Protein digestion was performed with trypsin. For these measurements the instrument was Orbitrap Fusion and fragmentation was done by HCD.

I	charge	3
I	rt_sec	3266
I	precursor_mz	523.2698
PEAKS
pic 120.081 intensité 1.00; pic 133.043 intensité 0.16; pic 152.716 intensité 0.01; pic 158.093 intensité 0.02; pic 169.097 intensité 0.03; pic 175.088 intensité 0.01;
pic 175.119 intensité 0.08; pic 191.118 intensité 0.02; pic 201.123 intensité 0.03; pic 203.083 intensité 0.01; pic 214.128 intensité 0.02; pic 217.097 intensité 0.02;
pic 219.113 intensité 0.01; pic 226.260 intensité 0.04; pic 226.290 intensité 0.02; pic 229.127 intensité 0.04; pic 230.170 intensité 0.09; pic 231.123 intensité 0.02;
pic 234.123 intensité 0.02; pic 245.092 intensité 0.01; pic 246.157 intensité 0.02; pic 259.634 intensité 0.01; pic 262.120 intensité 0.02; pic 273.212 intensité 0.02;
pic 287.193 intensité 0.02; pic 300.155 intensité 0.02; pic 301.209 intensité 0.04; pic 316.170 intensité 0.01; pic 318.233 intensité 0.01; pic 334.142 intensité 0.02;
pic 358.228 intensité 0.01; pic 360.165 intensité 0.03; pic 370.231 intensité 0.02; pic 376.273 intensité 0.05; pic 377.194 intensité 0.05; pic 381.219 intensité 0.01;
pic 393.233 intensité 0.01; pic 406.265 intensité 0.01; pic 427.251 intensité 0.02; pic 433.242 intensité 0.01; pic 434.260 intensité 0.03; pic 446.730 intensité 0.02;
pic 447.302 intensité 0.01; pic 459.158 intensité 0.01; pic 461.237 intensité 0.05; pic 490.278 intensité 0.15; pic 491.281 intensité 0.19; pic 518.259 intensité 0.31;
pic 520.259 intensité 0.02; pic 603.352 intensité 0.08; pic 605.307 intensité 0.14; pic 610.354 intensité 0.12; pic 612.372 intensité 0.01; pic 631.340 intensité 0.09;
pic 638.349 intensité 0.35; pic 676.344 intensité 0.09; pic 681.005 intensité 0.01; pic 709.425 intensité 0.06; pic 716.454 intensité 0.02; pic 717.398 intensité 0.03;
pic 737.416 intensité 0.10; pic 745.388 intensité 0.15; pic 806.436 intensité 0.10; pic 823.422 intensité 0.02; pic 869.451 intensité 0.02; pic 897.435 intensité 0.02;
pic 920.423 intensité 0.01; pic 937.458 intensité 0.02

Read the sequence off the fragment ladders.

Neutral mass 1566.788 Da (precursor m/z 523.2698, 3+).

The y ions, taken from the C-terminus, build up from water plus a proton (19.018):
y1 175.119: +156.101 = R
y2 246.157: +71.038 = A
y3 377.194: +131.037 = M
y4 490.278: +113.084 = L/I
y5 605.307: +115.029 = D
y6 676.344: +71.037 = A
y7 823.422: +147.078 = F
y8 937.458: +114.036 = N
Gap between the last y ion and the whole peptide (MH+): 630.34 = a stretch that the mass alone does not identify

b-ion ladder, read starting at the N-terminus, from a single proton (1.007):
b1 301.209: +300.202 = A with the terminal +229.16
b2 461.237: +160.028 = C(+57.02)
b3 518.259: +57.022 = G
b4 631.340: +113.081 = L/I
b5 745.388: +114.048 = N

[TMT6plex]-AC[Carbamidomethyl]GLNFADLMAR matches; calculated mass 1566.785 Da. Telling L from I takes more than these masses.

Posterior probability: 99%
Peak assignments:
imm F 120.081
imm C(cam) 133.043
y1-NH3 158.093
MA-CO internal 175.088
y1 175.119
FA-CO internal 191.118
MA internal 203.083
FA internal 219.113
y2-NH3 229.127
tag ion 230.170
NF-CO internal 234.123
y2 246.157
NF internal 262.120
a1 273.212
ADL internal 300.155
b1 301.209
LMA internal 316.170
FAD internal 334.142
y3-NH3 360.165
y3 377.194
a2 433.242
b2 461.237
y4 490.278
b3 518.259
a4 603.352
y5 605.307
b4 631.340
y6 676.344
b5 745.388
y7 823.422
y8-NH3 920.423
y8 937.458